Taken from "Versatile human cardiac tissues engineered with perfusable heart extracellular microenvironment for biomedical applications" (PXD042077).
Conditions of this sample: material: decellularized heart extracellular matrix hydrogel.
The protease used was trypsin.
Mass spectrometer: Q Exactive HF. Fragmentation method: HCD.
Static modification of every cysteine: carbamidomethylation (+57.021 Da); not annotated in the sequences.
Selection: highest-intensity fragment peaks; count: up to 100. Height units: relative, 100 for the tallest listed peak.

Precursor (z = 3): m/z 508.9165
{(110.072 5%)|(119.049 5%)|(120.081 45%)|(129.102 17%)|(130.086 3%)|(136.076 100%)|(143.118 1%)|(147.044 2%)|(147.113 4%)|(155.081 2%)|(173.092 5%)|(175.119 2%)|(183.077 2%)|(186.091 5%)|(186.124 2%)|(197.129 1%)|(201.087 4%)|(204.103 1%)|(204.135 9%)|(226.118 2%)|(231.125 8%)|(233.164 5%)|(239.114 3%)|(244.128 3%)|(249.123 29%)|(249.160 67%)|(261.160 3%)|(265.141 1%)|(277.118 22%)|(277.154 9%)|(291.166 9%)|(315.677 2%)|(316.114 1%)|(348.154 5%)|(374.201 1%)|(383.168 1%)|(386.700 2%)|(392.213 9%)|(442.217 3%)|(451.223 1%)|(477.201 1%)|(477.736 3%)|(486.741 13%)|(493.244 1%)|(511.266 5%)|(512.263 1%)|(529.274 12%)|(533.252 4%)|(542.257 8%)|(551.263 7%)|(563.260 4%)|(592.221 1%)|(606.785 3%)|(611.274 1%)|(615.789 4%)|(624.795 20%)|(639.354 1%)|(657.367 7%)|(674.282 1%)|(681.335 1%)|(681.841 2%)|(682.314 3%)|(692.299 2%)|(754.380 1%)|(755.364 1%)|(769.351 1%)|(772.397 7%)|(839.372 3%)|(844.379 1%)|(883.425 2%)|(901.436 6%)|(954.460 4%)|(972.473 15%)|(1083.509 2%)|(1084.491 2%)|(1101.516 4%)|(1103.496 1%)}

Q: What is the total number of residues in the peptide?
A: A total of 13 residues.

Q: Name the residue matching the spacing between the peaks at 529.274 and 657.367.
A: The interval measures 128.093 and matches lysine (K), residue mass 128.095.

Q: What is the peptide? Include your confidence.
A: YIFEAEDKHTSGK, 99%

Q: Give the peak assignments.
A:
147.113,y1
204.135,y2
291.166,y3
392.213,y4
529.274,y5
265.141,y5^2
657.367,y6
772.397,y7
386.700,y7^2
901.436,y8
451.223,y8^2
972.473,y9
486.741,y9^2
1101.516,y10
551.263,y10^2
624.795,y11^2
681.335,y12^2
277.154,b2
129.102,y1-H2O
130.086,y1-NH3
186.124,y2-H2O
374.201,y4-H2O
511.266,y5-H2O
639.354,y6-H2O
754.380,y7-H2O
755.364,y7-NH3
883.425,y8-H2O
442.217,y8-H2O^2
954.460,y9-H2O
477.736,y9-H2O^2
1083.509,y10-H2O
1084.491,y10-NH3
542.257,y10-H2O^2
615.789,y11-H2O^2
249.160,a2
173.092,int. EA-CO
183.077,int. EA-H2O
201.087,int. EA
233.164,int. IF-CO
239.114,int. HT
244.128,int. DK
249.123,int. FE-CO
261.160,int. IF
277.118,int. FE
316.114,int. AED
348.154,int. FEA
383.168,int. HTSG
110.072,H immonium
120.081,F immonium
136.076,Y immonium
681.841,y12^2 M+1

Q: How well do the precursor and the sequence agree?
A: That is an error of +1.3 ppm, since the calculated m/z is 508.9158.

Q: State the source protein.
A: Titin (A0A480SN35), residues 6684 to 6696 (shared; other genes: 18).

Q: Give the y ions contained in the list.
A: y1, y2, y3, y4, y5, y6, y7, y8, y9, y10, y11 and y12.

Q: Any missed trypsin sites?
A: n = 1; after K8.